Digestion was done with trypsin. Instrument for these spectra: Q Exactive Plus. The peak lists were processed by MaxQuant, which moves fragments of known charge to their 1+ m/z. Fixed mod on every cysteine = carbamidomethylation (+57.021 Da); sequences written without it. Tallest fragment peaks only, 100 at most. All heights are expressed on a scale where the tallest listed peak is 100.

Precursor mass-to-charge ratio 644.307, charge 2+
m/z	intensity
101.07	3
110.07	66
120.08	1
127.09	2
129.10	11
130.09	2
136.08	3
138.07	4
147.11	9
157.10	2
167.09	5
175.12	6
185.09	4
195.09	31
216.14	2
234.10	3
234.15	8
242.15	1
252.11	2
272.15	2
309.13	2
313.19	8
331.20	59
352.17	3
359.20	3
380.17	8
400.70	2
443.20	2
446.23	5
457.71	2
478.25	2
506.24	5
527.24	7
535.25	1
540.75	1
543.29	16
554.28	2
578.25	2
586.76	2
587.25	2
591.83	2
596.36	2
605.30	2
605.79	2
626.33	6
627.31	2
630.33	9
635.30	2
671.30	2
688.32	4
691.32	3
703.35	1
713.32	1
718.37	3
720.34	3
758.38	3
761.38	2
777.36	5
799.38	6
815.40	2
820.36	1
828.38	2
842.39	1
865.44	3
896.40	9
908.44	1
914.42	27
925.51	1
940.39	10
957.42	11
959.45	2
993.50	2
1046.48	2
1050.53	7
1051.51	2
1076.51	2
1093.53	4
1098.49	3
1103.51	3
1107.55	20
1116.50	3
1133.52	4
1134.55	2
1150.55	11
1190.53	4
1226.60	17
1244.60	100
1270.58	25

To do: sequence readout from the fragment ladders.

Precursor m/z 644.307 at 2+ works out to 1286.599 Da neutral mass.

y ladder, starting at 19.018 for water plus a proton, read from the C-terminus:
y1 147.11: +128.09 = K
y2 234.15: +87.04 = S
y3 331.20: +97.05 = P
y4 446.23: +115.03 = D
y ion 761.38: +315.15 = a gap of unknown composition
y ion 908.44: +147.06 = F
y ion 1093.53: +185.09 = possibly A + N, or G + Q (order not shown)
y ion 1150.55: +57.02 = G
From the last y ion to the whole peptide (MH+): 137.06 = H

Reading from the N-terminal end, the b series starts at a proton (1.007):
b2 195.09: +194.08 = possibly G + H (order not shown)
b3 252.11: +57.02 = G
b4 309.13: +57.02 = G
b5 380.17: +71.04 = A
b6 527.24: +147.07 = F
b8 671.30: +144.06 = possibly G + S (order not shown)
b9 842.39: +171.09 = K(+43.01)
b10 957.42: +115.03 = D
From the last b ion to the whole peptide (MH+, less water): 312.18 = a gap of unknown composition

The steps fix HGGGAF<144.06>K[Carbamyl]DPSK, where a mass stands for residues that they leave open.

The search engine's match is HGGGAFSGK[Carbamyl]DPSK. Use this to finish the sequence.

144.06 = SG (calculated 144.053)
Total: 1286.600 Da calculated, 1286.599 Da from the precursor.

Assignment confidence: 0.90
Interpreted peaks:
110.07 → Imm-H
331.20 → y3
195.09 → b2
957.42 → b10
129.10 → y1-H2O
1150.55 → y12
940.39 → b10-NH3
147.11 → y1
234.15 → y2
313.19 → y3-H2O
380.17 → b5
527.24 → b6
446.23 → y4
167.09 → a2
185.09 → internal-PS
1133.52 → y12-NH3
1093.53 → y11
234.10 → b3-H2O
352.17 → a5
252.11 → b3
761.38 → y7
309.13 → b4
671.30 → b8
635.30 → prec-H2O 2+
130.09 → y1-NH3
157.10 → internal-PS-CO
1076.51 → y11-NH3
216.14 → y2-H2O
908.44 → y8
120.08 → Imm-F
842.39 → b9